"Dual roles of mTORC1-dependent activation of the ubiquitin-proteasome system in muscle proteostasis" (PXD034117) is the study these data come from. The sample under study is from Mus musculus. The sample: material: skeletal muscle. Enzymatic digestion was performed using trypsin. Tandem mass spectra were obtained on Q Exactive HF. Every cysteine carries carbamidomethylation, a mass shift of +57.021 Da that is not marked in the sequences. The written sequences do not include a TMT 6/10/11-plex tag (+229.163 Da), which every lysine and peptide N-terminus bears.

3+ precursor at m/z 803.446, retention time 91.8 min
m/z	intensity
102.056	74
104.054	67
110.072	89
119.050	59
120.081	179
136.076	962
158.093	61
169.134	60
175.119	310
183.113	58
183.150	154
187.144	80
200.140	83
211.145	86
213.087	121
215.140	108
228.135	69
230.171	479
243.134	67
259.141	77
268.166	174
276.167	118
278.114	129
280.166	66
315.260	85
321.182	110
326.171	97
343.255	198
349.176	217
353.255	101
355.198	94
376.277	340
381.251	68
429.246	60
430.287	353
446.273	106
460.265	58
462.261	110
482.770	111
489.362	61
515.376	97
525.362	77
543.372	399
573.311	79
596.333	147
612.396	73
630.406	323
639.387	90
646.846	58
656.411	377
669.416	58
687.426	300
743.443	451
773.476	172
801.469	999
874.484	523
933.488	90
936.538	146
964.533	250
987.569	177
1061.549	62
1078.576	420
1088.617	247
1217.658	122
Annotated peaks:
- 175.119: y1
- 276.167: y2
- 446.273: y4
- 656.411: y6
- 743.443: y7
- 874.484: y8
- 987.569: y9
- 1088.617: y10
- 1217.658: y11
- 343.255: b1
- 430.287: b2
- 543.372: b3
- 630.406: b4
- 687.426: b5
- 801.469: b6
- 964.533: b7
- 1078.576: b8
- 158.093: y1-NH3
- 259.141: y2-NH3
- 429.246: y4-NH3
- 639.387: y6-NH3
- 525.362: b3-H2O
- 612.396: b4-H2O
- 669.416: b5-H2O
- 1061.549: b8-NH3
- 315.260: a1
- 515.376: a3
- 773.476: a6
- 936.538: a7
- 183.150: internal-PL-CO
- 187.144: internal-TL-CO
- 200.140: internal-NL-CO
- 211.145: internal-PL
- 215.140: internal-TL
- 228.135: internal-NL
- 243.134: internal-LE
- 268.166: internal-PLG
- 278.114: internal-NY
- 355.198: internal-SPLG
- 381.251: internal-PLGI
- 102.056: E immonium
- 104.054: M immonium
- 136.076: Y immonium
- 230.171: cleaved tag
Candidate: LSISGNYNLETLMSPLGITR
P(correct): 99%
Theoretical neutral mass: 2407.2984 Da; Explained intensity: 81%; Backbone bonds with an ion: 17 of 19; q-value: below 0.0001; Source protein: Alpha-1-antitrypsin 1-5 (Serpina1e, Q00898); Protein positions: 309-328; Protein's organism: Mus musculus